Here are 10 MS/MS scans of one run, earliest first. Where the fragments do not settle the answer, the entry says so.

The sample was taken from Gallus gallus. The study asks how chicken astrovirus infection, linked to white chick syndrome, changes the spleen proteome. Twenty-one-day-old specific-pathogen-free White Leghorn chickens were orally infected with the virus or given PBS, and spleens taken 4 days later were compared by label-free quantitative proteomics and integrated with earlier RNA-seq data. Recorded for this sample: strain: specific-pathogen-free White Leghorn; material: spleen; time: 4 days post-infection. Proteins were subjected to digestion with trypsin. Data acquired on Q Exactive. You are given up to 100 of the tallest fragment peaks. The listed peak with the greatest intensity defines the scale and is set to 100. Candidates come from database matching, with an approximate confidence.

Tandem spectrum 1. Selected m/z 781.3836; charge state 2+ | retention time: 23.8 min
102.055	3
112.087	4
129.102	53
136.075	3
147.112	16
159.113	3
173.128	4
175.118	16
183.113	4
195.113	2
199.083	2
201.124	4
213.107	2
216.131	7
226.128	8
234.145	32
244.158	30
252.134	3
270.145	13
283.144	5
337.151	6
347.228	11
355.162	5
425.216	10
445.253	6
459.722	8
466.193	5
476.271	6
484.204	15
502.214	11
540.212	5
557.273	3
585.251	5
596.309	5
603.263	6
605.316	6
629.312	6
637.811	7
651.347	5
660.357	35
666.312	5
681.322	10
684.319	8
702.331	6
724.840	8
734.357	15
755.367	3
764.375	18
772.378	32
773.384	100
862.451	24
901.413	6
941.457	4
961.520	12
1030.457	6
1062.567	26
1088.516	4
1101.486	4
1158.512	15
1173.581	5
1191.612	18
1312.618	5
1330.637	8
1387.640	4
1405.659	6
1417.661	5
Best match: no confident match

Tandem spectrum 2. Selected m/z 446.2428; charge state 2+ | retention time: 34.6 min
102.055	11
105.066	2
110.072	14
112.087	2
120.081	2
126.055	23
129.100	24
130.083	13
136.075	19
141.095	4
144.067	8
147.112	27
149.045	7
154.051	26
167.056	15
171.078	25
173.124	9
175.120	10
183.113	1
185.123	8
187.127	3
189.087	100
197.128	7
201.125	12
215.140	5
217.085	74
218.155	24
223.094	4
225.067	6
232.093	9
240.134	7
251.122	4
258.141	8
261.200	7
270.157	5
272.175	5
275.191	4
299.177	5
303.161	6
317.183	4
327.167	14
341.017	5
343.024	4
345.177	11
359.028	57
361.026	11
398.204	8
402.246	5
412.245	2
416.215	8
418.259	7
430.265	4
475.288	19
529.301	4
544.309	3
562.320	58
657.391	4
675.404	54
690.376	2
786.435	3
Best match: SELSGSLAK (confidence 0.95)
Modifications: none
Formula: C37H66N10O15
Ions assigned: 147.112 y1, 418.259 y4, 475.288 y5, 562.320 y6, 675.404 y7, 217.085 b2, 201.125 y2-NH3, 544.309 y6-H2O, 657.391 y7-H2O, 786.435 y8-H2O, 189.087 a2, 232.093 int SGS, 345.177 int LSGS, 102.055 immonium E

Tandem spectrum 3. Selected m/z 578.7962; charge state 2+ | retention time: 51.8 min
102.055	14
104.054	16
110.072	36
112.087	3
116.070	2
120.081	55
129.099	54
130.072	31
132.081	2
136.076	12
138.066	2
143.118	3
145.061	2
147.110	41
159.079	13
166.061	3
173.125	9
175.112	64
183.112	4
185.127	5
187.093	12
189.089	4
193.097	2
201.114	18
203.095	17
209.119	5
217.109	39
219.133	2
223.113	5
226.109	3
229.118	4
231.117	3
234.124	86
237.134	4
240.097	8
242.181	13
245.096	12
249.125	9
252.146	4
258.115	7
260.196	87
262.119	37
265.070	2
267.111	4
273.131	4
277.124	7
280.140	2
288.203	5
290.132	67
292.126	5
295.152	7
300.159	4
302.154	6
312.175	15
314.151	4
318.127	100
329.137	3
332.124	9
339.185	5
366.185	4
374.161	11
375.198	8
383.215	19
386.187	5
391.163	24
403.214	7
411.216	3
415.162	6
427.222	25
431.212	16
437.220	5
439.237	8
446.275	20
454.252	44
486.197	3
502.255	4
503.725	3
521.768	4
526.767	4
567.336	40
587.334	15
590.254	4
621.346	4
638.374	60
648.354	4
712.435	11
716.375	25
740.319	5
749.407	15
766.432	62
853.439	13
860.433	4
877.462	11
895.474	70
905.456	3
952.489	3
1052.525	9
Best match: unidentified

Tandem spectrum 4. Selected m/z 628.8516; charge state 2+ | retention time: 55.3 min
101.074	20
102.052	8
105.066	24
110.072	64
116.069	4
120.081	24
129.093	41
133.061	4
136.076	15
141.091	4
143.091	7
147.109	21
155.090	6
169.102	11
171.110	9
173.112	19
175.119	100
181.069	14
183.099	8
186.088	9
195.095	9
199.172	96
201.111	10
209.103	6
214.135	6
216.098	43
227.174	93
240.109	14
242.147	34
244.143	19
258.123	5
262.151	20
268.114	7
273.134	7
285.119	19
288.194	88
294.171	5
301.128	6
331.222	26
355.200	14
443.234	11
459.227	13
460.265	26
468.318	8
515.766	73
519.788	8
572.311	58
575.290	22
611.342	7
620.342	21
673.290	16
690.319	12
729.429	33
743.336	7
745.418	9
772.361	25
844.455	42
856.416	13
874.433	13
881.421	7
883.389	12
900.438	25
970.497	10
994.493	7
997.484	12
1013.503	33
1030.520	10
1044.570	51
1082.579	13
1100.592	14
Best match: no confident match

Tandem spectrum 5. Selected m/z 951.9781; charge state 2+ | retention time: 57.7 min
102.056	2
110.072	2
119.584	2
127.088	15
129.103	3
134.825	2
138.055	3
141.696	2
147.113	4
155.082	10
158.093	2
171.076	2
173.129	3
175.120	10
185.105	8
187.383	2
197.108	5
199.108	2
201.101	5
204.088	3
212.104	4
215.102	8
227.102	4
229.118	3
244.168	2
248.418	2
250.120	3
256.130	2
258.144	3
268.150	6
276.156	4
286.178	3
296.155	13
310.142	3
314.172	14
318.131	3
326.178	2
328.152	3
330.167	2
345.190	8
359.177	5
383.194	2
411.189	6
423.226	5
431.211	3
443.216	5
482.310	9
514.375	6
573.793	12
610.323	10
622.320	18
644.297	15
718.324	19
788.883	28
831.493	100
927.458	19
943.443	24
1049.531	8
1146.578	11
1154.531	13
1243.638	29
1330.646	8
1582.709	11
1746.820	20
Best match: ASAELTSPPPASPSPPDGPK (confidence 0.85); or something unlisted (confidence 0.15)
Modifications: none
Formula: C83H131N21O30
Protein: High molecular mass nuclear antigen (O57580)
Species: Gallus gallus
Ions assigned: 147.113 y1, 244.168 y2, 610.323 y6, 1049.531 y11, 1146.578 y12, 573.793 y12²⁺, 1243.638 y13, 622.320 y13²⁺, 1330.646 y14, 129.103 y1-H2O, 212.104 b3-H2O, 102.056 immonium E

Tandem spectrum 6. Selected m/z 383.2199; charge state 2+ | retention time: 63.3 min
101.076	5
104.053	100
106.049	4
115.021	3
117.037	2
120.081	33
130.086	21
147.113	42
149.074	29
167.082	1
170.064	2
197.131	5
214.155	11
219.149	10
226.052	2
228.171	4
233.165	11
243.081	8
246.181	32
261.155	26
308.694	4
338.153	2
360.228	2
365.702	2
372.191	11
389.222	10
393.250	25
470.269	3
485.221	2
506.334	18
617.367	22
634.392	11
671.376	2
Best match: unassigned

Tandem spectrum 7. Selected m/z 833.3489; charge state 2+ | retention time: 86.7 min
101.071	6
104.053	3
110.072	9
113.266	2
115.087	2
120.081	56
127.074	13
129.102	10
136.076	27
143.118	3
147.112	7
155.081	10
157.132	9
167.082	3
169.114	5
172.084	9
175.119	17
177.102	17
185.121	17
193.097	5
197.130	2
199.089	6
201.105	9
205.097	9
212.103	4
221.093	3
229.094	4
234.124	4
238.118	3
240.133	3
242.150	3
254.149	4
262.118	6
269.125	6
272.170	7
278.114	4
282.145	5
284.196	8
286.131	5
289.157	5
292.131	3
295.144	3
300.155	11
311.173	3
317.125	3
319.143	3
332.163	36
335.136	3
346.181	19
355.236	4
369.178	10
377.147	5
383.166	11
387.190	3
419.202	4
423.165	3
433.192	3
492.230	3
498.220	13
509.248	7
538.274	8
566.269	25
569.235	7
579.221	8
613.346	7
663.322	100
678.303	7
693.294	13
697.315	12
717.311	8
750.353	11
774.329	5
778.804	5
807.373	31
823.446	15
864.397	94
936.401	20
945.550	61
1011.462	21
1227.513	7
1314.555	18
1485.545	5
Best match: no reliable match

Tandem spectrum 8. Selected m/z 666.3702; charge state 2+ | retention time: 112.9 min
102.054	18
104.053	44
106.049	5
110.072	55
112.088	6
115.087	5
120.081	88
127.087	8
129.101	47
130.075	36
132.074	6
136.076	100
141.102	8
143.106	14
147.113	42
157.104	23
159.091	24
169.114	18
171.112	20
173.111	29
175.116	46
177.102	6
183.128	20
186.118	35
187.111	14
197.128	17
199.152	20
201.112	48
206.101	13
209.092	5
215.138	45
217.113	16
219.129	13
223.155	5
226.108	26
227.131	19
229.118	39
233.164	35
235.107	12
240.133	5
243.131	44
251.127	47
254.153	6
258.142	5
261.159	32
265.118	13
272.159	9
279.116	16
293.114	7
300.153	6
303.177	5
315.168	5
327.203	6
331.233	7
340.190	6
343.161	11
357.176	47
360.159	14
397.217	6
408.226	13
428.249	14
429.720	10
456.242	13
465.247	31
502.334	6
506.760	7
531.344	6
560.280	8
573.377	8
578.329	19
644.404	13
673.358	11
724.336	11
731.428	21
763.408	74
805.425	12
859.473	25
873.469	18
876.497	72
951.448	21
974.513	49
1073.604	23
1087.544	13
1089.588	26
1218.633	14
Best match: IDMLQAEVTALK (confidence 0.80); or something unlisted (confidence 0.20)
Ions assigned: 147.113 y1, 331.233 y3, 531.344 y5, 731.428 y7, 859.473 y8, 1218.633 y11, 229.118 b2, 360.159 b3, 129.101 y1-H2O, 102.054 immonium E, 104.053 immonium M

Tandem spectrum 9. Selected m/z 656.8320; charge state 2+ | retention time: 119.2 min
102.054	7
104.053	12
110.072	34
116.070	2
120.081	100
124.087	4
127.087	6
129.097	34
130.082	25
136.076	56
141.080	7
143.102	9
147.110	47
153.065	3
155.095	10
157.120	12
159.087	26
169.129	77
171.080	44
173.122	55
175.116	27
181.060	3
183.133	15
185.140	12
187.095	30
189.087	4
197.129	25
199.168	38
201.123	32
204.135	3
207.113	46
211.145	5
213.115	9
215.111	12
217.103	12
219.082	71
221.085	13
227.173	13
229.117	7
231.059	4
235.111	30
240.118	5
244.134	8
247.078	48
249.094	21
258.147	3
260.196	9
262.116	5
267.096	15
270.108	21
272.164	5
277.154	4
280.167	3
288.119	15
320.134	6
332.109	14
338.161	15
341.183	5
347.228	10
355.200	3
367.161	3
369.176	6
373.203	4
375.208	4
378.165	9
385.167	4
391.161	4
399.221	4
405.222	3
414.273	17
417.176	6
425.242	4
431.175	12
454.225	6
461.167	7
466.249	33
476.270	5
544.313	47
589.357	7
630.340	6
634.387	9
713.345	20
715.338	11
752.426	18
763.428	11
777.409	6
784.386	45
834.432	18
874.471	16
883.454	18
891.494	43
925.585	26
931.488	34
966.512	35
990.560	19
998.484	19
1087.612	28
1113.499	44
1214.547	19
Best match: SFFPGFDTPAVK (confidence 0.80); or something unlisted (confidence 0.20)
Ions assigned: 414.273 y4, 630.340 y6, 777.409 y7, 834.432 y8, 931.488 y9, 466.249 y9²⁺, 235.111 b2, 207.113 a2, 120.081 immonium F
Likely also present: DMVDVYLETVK, charge 2, m/z 656.33; its peaks: 347.228 y3, 461.167 b4, 476.270 y4, 589.357 y5, 966.512 y8

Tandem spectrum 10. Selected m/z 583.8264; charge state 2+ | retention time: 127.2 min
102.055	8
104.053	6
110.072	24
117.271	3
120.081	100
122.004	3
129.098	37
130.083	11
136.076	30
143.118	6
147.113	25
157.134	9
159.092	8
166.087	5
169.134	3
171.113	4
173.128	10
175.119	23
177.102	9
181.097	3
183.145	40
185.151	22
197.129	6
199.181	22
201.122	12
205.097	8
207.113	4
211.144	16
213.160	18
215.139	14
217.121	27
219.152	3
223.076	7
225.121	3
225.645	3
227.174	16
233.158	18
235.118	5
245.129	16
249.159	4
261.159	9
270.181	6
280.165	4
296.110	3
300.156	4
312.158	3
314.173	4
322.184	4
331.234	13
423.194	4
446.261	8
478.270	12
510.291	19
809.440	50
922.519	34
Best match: FPLSYLDALK (confidence 0.90)
Modifications: none
Formula: C57H87N11O15
Ions assigned: 147.113 y1, 331.234 y3, 446.261 y4, 809.440 y7, 922.519 y8, 510.291 y9²⁺, 245.129 b2, 300.156 int LDA, 120.081 immonium F, 136.076 immonium Y